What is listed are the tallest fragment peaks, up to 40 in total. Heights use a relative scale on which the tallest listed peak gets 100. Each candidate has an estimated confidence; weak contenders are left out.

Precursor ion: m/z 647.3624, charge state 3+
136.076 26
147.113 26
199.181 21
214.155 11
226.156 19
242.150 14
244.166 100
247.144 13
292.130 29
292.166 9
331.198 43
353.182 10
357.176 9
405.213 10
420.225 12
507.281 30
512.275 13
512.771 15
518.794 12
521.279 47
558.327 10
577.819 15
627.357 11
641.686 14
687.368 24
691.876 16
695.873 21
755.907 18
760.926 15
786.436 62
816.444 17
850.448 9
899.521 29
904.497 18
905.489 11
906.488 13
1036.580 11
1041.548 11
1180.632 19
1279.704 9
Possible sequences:
1. KYQIQVGSHIVEQVSPK, 0.99
Modified residues: none
Formula: C87H142N24O26
Error: +6.5 ppm
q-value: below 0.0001
From protein: Vitellogenin A (VgA, A0A1L5LBJ0)
Protein positions: 1063-1079
Measured neutral mass: 1939.065 Da
Residues the ladder does not order: I4-Q5, G7-S8
Peak assignments: 244.166 -> y2; 786.436 -> y7; 521.279 -> b9++; 331.198 -> y3; 292.130 -> internal-YQ; 899.521 -> y8; 136.076 -> immonium Y; 147.113 -> y1; 687.368 -> y6; 695.873 -> y13-NH3++; 226.156 -> y2-H2O; 1180.632 -> y11; 904.497 -> b8; 755.907 -> b13++; 816.444 -> y15-NH3++; 691.876 -> b12++; 577.819 -> b10++; 760.926 -> y14++; 242.150 -> internal-QI; 641.686 -> parent-NH3+++; 906.488 -> y16++; 512.275 -> b9-H2O++; 518.794 -> y9++; 420.225 -> b3; 214.155 -> internal-QI-CO; 627.357 -> b11++; 1036.580 -> y9; 1041.548 -> b9; 405.213 -> internal-YQI; 558.327 -> y5; 357.176 -> internal-VEQ; 1279.704 -> y12; 292.166 -> b2

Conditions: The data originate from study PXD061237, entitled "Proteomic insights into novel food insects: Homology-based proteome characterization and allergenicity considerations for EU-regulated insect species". Dried whole insects milled to powder; heterogeneous phase digestion with trypsin after TCEP reduction and IAA alkylation; nano-HPLC C18 (short 12 min or long 92 min gradient), Q Exactive DDA top 10. The protease here was trypsin. Mass spectrometer: Q Exactive HF.